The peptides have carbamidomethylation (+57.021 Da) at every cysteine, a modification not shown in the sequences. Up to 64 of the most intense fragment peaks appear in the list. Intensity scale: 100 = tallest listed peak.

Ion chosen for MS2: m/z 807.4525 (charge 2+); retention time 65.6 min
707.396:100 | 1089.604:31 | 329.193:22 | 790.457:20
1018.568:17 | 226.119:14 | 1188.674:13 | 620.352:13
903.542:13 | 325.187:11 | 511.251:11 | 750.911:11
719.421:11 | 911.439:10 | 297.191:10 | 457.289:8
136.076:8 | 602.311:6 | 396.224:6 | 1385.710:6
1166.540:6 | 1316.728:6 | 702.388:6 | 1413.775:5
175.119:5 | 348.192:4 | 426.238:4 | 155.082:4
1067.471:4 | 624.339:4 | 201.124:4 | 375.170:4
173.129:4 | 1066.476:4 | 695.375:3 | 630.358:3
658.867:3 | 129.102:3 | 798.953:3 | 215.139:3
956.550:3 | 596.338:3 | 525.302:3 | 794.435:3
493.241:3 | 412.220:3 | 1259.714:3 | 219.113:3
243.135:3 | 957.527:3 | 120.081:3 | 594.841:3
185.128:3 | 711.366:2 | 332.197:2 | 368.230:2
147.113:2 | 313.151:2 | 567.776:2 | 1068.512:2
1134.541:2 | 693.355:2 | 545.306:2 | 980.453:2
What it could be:
- LSPGAVADIAVYKPGR - 99%
Mods: none | Elemental formula: C73H120N20O21 | Monoisotopic mass: 1612.8937 Da | Explained intensity: 78% | Bonds covered: 14 of 15 | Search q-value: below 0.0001 | Source protein: Formylmethanofuran dehydrogenase subunit A (F7D13_14965, A0ABX6EKH1) | Protein positions: 447-462 | Neutral mass: 1612.890 Da
Interpreted peaks: immonium Y 136.076, int(PG) 155.082, a2 173.129, y1 175.119, int(IA) 185.128, b2 201.124, int(PGA) 226.119, int(SPGA) 313.151, int(PGAV) 325.187, y3 329.193, int(PGAVA) 396.224, b5 426.238, y4 457.289, int(PGAVAD) 511.251, b6 525.302, y10²⁺ 545.306, y11²⁺ 594.841, b7 596.338, y5 620.352, y12²⁺ 630.358, y13²⁺ 658.867, b8-H2O 693.355, y6-NH3 702.388, y14²⁺ 707.396, b8 711.366, y6 719.421, y15²⁺ 750.911, y7 790.457, y8 903.542, y9 1018.568, y10 1089.604, y11 1188.674, y12 1259.714, y13 1316.728, y14 1413.775

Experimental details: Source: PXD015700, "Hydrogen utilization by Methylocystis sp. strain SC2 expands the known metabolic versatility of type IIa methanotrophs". Taxonomy: Methylocystis hydrogenophila. Proteins were subjected to digestion with trypsin. Which instrument? Q Exactive.